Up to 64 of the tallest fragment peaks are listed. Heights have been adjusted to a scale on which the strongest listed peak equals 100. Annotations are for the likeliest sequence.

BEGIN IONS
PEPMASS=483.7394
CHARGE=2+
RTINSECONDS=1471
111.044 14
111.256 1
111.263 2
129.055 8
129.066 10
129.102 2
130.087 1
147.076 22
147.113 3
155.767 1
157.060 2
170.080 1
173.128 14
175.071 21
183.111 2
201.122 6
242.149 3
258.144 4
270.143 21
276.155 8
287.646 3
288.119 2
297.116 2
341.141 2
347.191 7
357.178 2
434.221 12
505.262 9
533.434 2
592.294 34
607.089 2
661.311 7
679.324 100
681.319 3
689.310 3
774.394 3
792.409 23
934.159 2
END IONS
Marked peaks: 147.113 y1, 276.155 y2, 347.191 y3, 434.221 y4, 505.262 y5, 592.294 y6, 679.324 y7, 792.409 y8, 175.071 b2, 129.102 y1-H2O, 130.087 y1-NH3, 258.144 y2-H2O, 287.646 y6-H2O++, 661.311 y7-H2O, 774.394 y8-H2O, 157.060 b2-H2O, 270.143 b3-H2O, 357.178 b4-H2O, 147.076 a2, 173.128 int. SL-CO, 183.111 int. SL-H2O, 201.122 int. SL, 288.119 int. SAE
Top candidate: SSLSSASAEK
Posterior probability: 99%
Mods: none | Molecular formula: C38H67N11O18 | Calculated monoisotopic mass: 965.4666 Da | Bond coverage: 8 of 9 | Protein's organism: Homo sapiens

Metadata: The analysed material came from Homo sapiens. Ion dissociation was performed by HCD.